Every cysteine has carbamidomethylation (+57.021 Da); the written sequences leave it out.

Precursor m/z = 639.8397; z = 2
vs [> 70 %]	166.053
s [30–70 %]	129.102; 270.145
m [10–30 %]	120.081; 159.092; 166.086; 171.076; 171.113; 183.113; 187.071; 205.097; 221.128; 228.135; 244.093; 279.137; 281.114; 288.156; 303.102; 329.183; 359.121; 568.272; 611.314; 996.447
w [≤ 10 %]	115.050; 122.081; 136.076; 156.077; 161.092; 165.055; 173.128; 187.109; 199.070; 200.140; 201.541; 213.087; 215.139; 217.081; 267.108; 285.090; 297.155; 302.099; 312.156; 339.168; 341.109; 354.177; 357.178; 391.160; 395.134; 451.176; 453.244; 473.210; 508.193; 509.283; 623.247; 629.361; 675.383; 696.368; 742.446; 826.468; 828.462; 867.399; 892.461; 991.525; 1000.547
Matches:
#1 STVVKNLGNSLM(ox) - 99%
Mass error: -0.1 ppm
Explained intensity: 32%
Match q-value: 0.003
Organism: Caenorhabditis elegans
Specificity: one end was not made by the enzyme
Residues whose order the peaks leave open: S1-V3, K5-N6, G8-S10
Assignments: 161.092 (a2), 166.053 (y1), 171.076 (b2-H2O), 215.139 (y2-CH4SO), 270.145 (b3-H2O), 279.137 (y2), 288.156 (b3), 629.361 (b6), 742.446 (b7), 828.462 (y8-CH4SO), 892.461 (y8), 991.525 (y9), 1000.547 (b10)

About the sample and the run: Source organism: Caenorhabditis elegans. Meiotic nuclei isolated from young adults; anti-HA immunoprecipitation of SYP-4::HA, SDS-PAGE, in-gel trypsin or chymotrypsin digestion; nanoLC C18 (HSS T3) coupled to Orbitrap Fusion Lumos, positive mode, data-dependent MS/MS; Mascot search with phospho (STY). Sample details: strain: syp-4::ha(ie29); gfp::cosa-1(meIs8); genotype: HA-tagged SYP-4, GFP-tagged COSA-1; material: meiotic nuclei from germline; time: young adult (48 hours after L1); medium: peptone-enriched nematode growth medium with E. coli OP50; treatment: bait: anti-HA antibody (SYP-4::HA); extract: anti-HA immunoprecipitation, in-gel digestion. The protease used was chymotrypsin.